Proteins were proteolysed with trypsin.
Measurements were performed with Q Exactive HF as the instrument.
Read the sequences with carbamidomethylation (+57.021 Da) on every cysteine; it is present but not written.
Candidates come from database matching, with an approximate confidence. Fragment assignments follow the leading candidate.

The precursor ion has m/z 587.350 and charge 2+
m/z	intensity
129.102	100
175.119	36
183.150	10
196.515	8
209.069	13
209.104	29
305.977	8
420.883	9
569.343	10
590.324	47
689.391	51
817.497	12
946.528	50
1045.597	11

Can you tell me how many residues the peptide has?
10 residues in total.

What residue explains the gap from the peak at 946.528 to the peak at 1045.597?
The observed gap, 99.069, agrees with the residue mass of valine (V), 99.068.

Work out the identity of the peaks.
175.119: y1, 590.324: y5, 689.391: y6, 946.528: y8, 1045.597: y9

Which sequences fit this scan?
KVEKVTISNR (prob. 99%)